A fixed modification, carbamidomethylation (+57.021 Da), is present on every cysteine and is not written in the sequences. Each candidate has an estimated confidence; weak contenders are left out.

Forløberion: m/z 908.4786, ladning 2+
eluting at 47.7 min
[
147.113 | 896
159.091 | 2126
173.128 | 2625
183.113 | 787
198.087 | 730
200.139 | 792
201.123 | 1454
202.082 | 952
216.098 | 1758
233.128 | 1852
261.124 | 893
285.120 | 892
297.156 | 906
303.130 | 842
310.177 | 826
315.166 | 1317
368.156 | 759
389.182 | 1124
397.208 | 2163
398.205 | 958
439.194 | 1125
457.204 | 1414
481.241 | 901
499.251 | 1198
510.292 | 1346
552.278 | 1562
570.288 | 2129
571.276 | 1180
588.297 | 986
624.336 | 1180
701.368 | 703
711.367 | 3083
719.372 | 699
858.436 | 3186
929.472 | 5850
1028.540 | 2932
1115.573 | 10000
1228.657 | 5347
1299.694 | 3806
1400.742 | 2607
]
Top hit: LSNTTAISVAFSNLSYK
ID confidence: high, 99%
Other contenders: none found
Elemental formula: C81H130N20O27; Explained intensity: 82%; Bonds covered: 15 of 16; From protein: Tubulin alpha-4 chain (alphaTub67C, P06606); Location: 389-405; Species: Drosophila melanogaster; Order taken from the database: L1-S2
Fragment assignments:
147.113: y1
310.177: y2
397.208: y3
510.292: y4
624.336: y5
711.367: y6
858.436: y7
929.472: y8
1028.540: y9
1115.573: y10
1228.657: y11
1299.694: y12
1400.742: y13
201.123: b2
315.166: b3
588.297: b6
183.113: b2-H2O
297.156: b3-H2O
398.205: b4-H2O
499.251: b5-H2O
570.288: b6-H2O
571.276: b6-NH3
173.128: a2
198.087: internal NT-H2O
202.082: internal SN
216.098: internal NT
285.120: internal SNT-H2O
303.130: internal SNT

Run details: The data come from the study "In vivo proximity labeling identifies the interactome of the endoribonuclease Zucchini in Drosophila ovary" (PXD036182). This sample is of Drosophila melanogaster origin. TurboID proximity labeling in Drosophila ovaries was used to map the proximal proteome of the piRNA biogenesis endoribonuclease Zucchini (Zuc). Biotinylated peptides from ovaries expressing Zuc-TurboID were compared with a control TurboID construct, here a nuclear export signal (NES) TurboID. The sample: material: ovary; genotype: transgenic Zucchini-TurboID; treatment: bait: Zucchini-TurboID; extract: streptavidin-enriched biotinylated peptides. The digest was prepared with trypsin. MS instrument: Orbitrap Eclipse | fragmentation: HCD.